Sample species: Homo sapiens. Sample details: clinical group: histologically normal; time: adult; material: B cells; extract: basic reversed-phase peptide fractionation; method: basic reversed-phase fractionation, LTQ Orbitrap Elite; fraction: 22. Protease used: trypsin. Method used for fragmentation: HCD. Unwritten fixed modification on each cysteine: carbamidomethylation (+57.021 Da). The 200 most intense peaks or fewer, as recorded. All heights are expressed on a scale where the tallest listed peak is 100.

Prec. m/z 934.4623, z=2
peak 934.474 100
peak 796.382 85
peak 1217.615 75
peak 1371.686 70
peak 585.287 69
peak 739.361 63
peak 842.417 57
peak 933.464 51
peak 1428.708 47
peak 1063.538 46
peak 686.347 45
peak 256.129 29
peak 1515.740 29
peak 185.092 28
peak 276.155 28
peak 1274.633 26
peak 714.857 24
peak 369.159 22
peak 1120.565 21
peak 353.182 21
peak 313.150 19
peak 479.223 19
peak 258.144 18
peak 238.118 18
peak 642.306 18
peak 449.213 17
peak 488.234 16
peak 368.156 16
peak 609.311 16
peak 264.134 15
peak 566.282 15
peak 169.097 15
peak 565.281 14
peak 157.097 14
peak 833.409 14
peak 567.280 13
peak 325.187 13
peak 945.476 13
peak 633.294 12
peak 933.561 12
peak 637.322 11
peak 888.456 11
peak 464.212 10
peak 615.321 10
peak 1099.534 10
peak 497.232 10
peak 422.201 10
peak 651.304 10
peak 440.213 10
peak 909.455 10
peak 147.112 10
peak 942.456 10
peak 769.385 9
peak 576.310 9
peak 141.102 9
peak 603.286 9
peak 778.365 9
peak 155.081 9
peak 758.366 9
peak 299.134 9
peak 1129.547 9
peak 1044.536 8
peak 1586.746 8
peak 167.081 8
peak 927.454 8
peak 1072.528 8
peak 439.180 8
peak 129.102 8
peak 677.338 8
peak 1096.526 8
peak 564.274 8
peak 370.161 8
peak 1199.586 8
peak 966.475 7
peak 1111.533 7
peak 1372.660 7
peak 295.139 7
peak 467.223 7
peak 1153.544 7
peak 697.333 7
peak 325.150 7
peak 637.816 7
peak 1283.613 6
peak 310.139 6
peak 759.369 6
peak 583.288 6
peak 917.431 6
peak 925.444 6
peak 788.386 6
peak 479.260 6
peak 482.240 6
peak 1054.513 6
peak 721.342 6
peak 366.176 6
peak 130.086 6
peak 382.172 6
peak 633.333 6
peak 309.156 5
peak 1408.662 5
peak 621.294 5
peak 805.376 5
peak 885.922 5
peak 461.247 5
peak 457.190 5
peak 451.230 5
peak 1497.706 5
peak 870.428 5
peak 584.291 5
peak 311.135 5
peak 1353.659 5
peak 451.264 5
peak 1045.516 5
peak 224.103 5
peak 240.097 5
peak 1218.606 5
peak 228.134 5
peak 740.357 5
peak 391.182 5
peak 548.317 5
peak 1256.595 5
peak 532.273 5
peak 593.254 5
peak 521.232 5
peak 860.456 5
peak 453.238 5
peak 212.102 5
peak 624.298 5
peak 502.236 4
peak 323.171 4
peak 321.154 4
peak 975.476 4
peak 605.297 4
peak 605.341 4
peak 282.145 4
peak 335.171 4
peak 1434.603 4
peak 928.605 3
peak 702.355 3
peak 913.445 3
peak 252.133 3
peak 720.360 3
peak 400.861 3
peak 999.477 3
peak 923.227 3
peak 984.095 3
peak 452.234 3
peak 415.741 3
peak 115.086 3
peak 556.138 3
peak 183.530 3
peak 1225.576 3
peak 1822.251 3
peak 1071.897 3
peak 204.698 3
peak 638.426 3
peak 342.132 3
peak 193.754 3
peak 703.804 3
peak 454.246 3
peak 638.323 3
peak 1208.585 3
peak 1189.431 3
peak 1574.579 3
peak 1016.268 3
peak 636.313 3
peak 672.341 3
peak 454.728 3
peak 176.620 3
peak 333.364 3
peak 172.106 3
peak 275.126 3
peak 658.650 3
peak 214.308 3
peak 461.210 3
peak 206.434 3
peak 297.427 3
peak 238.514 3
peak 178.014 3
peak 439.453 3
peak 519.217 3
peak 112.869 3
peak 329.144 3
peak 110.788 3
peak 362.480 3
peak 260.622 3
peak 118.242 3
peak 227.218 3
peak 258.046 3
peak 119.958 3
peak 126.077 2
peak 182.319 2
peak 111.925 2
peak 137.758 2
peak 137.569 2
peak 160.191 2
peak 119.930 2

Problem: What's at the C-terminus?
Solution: Lysine, symbol K.

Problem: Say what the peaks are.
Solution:
  147.11 y1
  276.16 y2
  391.18 y3
  488.23 y4
  585.29 y5
  642.31 y6
  739.36 y7
  796.38 y8
  1063.54 y11
  532.27 y11^2
  1120.57 y12
  1217.62 y13
  609.31 y13^2
  1274.63 y14
  1371.69 y15
  686.35 y15^2
  1428.71 y16
  714.86 y16^2
  1515.74 y17
  758.37 y17^2
  842.42 y19^2
  185.09 b2
  282.15 b3
  353.18 b4
  440.21 b5
  497.23 b6
  651.30 b8
  805.38 b10
  129.10 y1-H2O
  130.09 y1-NH3
  258.14 y2-H2O
  624.30 y6-H2O
  721.34 y7-H2O
  778.37 y8-H2O
  677.34 y15-H2O^2
  833.41 y19-H2O^2
  167.08 b2-H2O
  264.13 b3-H2O
  335.17 b4-H2O
  422.20 b5-H2O
  479.22 b6-H2O
  633.29 b8-H2O
  157.10 a2
  325.19 a4
  141.10 int. PA-CO
  155.08 int. GP
  169.10 int. PA
  212.10 int. GPG
  228.13 int. GLG
  238.12 int. SPA-H2O
  252.13 int. PGP
  256.13 int. SPA
  299.13 int. SGPG
  309.16 int. GPGP
  310.14 int. PPD
  313.15 int. PASG
  439.18 int. PPDE
  464.21 int. PGPPD
  467.22 int. PASGPG
  479.26 int. PGPGLG
  593.25 int. PGPPDE

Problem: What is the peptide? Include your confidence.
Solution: PSPASGPGPGPGLGPGPPDEK - firm, 99%

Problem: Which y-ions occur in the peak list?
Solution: y1, y2, y3, y4, y5, y6, y7, y8, y11, y12, y13, y14, y15, y16, y17 and y19.

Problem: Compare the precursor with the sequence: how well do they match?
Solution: The expected m/z is 934.4629, making the error -0.6 ppm.

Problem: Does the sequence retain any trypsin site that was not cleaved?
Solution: No site was missed.

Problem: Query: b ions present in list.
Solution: b2, b3, b4, b5, b6, b8 and b10.